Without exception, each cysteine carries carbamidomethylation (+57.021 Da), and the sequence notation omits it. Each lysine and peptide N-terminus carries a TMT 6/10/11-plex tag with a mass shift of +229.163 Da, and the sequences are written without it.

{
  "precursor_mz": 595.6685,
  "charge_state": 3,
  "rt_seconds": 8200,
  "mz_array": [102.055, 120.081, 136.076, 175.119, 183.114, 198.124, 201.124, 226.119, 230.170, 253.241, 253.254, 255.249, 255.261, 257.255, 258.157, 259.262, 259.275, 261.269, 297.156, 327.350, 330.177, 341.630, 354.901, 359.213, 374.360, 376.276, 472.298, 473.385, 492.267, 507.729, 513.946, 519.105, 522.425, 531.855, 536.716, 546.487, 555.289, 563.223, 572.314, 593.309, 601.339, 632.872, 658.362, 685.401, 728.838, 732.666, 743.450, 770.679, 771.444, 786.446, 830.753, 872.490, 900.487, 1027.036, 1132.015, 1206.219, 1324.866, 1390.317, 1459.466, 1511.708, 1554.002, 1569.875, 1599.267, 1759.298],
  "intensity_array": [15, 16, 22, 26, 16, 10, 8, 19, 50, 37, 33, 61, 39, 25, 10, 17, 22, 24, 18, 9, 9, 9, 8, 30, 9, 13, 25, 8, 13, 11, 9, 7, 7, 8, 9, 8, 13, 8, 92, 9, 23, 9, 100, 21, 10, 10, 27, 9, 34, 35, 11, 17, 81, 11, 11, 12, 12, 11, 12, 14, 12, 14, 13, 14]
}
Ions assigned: y1 +R = 175.119, y5 = 572.314, y6 +L = 685.401, y7 +T = 786.446, b1 +E = 359.213, b2 +L = 472.298, b3 +E = 601.339, b4 +G = 658.362, b5 +L = 771.444, b6 +E = 900.487, y2-18 = 258.157, y3-17 = 330.177, y5-17 = 555.289, a5 = 743.450, a6 = 872.490, internal PQA = 297.156, E immonium = 102.055, intact tag = 230.170
Likeliest peptide: ELEGLEVTLPQATR (confident, 99%)
PTMs: only the fixed ones
Monoisotopic mass: 1783.9883 Da
Bond coverage: 10 of 13
Protein's organism: Mytilus galloprovincialis
Order not shown by the fragments: P10-T13

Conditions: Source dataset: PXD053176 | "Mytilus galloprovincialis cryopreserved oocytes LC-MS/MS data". The specimen is from Mytilus galloprovincialis. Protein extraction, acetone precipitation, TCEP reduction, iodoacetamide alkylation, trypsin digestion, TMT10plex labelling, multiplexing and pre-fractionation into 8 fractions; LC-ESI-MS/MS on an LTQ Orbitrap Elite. Conditions of this sample: material: oocytes; multiplexed conditions: seawater control, DMSO 1.5 M, ethylene glycol 1.5 M, each cryoprotectant with flash freezing or monitored slow freezing; fraction: 3. The enzyme used for digestion was trypsin. Which instrument? LTQ Orbitrap Elite.